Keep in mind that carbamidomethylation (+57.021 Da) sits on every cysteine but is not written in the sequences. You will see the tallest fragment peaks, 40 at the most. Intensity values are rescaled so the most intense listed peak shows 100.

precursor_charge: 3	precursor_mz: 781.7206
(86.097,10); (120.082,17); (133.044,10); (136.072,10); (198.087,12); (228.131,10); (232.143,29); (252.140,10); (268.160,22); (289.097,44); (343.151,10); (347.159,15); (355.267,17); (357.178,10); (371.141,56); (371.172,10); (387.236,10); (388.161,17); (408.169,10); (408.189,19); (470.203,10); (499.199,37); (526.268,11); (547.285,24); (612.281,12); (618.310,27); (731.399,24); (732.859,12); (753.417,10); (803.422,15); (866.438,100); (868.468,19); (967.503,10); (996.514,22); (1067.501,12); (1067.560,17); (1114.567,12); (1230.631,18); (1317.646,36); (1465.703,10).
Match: (-17.03)-QVCQLPGLFSYAQHIASIDGR (0.99)
Modified residues: cyclisation to pyroglutamate on the N-terminus | Formula: C104H159N29O31S | Bonds covered: 13 of 20 | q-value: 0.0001 | Source protein: Mitochondrial carrier homolog 2 (MTCH2, Q9Y6C9) | Protein positions: 47-67 | Species: Homo sapiens | Precursor neutral mass: 2342.140 Da | Residues whose order the peaks leave open: Q1-C3, P6-L8, S17-D19, G20-R21
Annotation: 86.097 -> immonium L/I | 120.082 -> immonium F | 133.044 -> immonium C(cam) | 232.143 -> y2 | 289.097 -> int(CQ) | 371.141 -> b3 | 499.199 -> b4 | 547.285 -> y5 | 612.281 -> b5 | 618.310 -> y6 | 731.399 -> y7 | 732.859 -> y13^2 | 866.438 -> y16^2 | 868.468 -> y8 | 996.514 -> y9 | 1067.560 -> y10 | 1230.631 -> y11 | 1317.646 -> y12

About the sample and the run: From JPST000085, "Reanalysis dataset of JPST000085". In terms of species, the sample is from Homo sapiens. Deep single-shot proteome profiling of a human induced pluripotent stem cell line using a two-meter monolithic silica C18 capillary column without prefractionation. There are no experimental groups; runs appear to be repeated analyses of three samples. Experimental condition: strain: 585A1 induced pluripotent stem cell line; material: cells. The protease here was trypsin. Analysis was carried out on TripleTOF 5600.